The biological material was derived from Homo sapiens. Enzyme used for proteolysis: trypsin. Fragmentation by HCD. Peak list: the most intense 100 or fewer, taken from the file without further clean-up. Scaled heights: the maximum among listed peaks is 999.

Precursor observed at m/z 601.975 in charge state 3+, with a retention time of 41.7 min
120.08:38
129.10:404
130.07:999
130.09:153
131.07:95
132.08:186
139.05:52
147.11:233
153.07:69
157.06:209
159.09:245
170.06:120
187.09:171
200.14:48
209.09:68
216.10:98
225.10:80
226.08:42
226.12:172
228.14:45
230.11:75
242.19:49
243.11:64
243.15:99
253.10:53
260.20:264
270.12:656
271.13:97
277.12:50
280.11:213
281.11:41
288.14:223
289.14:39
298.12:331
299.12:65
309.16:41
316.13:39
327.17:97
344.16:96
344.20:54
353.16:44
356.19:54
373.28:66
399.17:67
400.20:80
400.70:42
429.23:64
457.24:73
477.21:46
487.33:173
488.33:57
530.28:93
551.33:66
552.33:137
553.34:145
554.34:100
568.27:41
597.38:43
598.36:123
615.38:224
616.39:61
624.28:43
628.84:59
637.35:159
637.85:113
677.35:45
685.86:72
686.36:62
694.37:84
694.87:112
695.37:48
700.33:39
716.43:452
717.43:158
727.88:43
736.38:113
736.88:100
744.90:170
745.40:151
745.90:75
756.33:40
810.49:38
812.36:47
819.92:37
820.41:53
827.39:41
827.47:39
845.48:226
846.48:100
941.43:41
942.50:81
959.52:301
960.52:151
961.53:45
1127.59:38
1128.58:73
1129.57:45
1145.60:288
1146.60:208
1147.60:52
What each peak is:
147.11 → y1
260.20 → y2
373.28 → y3
487.33 → y4
615.38 → y5
716.43 → y6
845.48 → y7
959.52 → y8
1145.60 → y9
637.35 → y10(2+)
694.37 → y11(2+)
744.90 → y12(2+)
316.13 → b2
129.10 → y1-18
130.09 → y1-17
242.19 → y2-18
598.36 → y5-17
942.50 → y8-17
1127.59 → y9-18
1128.58 → y9-17
628.84 → y10-17(2+)
685.86 → y11-17(2+)
736.38 → y12-17(2+)
298.12 → b2-18
399.17 → b3-18
827.39 → b6-18
941.43 → b7-18
288.14 → a2
200.14 → NI-28 internal
216.10 → TN internal
228.14 → NI internal
230.11 → TQ internal
243.11 → QN internal
243.15 → NK internal
344.16 → TQN internal
344.20 → TNK internal
356.19 → QNI internal
429.23 → NKW internal
457.24 → TQNI internal
530.28 → WTNK internal
159.09 → imm(W)
289.14 → a2 isotope
299.12 → b2-18 isotope
488.33 → y4 isotope
616.39 → y5 isotope
637.85 → y10(2+) isotope
686.36 → y11-17(2+) isotope
717.43 → y6 isotope
736.88 → y12-17(2+) isotope
745.40 → y12(2+) isotope
745.90 → y12(2+) 2nd isotope
846.48 → y7 isotope
960.52 → y8 isotope
961.53 → y8 2nd isotope
1146.60 → y9 isotope
1147.60 → y9 2nd isotope
Top candidate: EWTNKWNETQNILK (prob. 0.99)
Chemical formula: C81H122N22O25
Backbone bonds with an ion: 12 of 13
Protein's organism: Homo sapiens
Measured neutral mass: 1802.903 Da